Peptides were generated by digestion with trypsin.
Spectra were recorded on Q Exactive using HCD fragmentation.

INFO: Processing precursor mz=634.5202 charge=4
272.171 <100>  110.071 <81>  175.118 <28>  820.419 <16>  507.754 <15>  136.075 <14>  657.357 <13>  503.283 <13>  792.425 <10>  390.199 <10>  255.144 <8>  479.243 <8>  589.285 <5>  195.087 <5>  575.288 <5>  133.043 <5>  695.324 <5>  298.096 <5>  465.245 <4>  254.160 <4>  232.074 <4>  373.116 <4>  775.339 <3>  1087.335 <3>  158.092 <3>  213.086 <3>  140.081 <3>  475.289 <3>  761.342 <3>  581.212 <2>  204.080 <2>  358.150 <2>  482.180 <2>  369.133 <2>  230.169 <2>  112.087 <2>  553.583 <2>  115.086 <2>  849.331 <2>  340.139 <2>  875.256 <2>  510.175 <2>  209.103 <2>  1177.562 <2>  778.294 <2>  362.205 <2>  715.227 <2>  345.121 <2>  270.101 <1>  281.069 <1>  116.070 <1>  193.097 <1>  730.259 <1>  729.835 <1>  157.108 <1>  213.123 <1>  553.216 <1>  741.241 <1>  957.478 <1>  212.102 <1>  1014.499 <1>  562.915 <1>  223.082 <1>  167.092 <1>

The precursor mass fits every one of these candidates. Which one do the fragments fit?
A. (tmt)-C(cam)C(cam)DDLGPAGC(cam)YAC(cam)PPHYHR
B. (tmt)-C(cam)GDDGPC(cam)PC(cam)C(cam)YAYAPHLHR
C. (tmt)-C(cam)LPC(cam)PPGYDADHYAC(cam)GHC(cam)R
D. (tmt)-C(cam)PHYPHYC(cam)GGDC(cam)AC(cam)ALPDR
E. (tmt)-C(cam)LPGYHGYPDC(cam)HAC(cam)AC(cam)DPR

E, namely (tmt)-C(cam)LPGYHGYPDC(cam)HAC(cam)AC(cam)DPR. A count of matched b and y ions gives 2 for A, 2 for B, 3 for C, 2 for D and 17 for E.

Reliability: near certain
Ions assigned:
  175.118 y(1) +R
  272.171 y(2) +P
  778.294 y(6)
  849.331 y(7) +A
  390.199 b(1) +(tmt)-C(cam)
  503.283 b(2) +L
  657.357 b(4) +PG
  820.419 b(5) +Y
  957.478 b(6) +H
  479.243 b(6)++
  1014.499 b(7) +G
  507.754 b(7)++
  1177.562 b(8) +Y
  589.285 b(8)++
  695.324 b(10)++ +PD
  775.339 b(11)++ +C(cam)
  562.915 b(12)+++ +H
  157.108 y(1)-H2O
  158.092 y(1)-NH3
  254.160 y(2)-H2O
  255.144 y(2)-NH3
  362.205 a(1)
  475.289 a(2)
  792.425 a(5)
  167.092 internal HG-CO
  195.087 internal HG
  204.080 internal AC(cam)-CO
  209.103 internal HA
  213.086 internal PD
  232.074 internal AC(cam)
  270.101 internal C(cam)H-CO
  298.096 internal C(cam)H
  358.150 internal GYH
  369.133 internal C(cam)HA
  373.116 internal PDC(cam)
  510.175 internal PDC(cam)H
  581.212 internal PDC(cam)HA
  741.241 internal PDC(cam)HAC(cam)
  110.071 imm H
  112.087 imm R-NH3
  133.043 imm C(cam)
  136.075 imm Y
  230.169 intact tag